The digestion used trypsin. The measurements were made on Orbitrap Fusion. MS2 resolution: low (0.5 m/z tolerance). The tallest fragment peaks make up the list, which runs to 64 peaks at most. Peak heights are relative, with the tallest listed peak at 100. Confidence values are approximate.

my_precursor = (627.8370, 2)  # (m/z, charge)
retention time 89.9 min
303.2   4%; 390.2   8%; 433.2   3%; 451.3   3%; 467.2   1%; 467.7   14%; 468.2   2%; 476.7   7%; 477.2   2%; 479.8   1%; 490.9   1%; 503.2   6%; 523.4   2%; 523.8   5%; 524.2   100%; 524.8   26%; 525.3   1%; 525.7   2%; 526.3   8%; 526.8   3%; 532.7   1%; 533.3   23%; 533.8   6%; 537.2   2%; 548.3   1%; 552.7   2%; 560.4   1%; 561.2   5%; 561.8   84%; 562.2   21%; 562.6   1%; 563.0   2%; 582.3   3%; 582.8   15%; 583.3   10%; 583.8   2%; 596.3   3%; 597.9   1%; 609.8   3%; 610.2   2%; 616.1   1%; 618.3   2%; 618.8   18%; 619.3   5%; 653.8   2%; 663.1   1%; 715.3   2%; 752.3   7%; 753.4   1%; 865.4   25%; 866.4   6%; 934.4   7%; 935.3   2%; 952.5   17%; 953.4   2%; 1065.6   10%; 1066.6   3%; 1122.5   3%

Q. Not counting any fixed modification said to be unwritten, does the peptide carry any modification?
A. Yes, specifically a TMTpro tag on the N-terminus.

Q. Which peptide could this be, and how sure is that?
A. [TMTpro]-DGFQLSLGN
How sure: 0.99

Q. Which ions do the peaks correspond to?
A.
303.2 → y3
390.2 → y4
477.2 → b2
503.2 → y5
596.3 → a3
618.8 → parent-H2O++
752.3 → b4
753.4 → b4 M+1
865.4 → b5
866.4 → b5 M+1
934.4 → b6-H2O
935.3 → b6-H2O M+1
952.5 → b6
953.4 → b6 M+1
1065.6 → b7
1066.6 → b7 M+1
1122.5 → b8

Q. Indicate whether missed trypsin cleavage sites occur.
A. No missed sites.

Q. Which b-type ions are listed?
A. b2, b4, b5, b6, b7 and b8.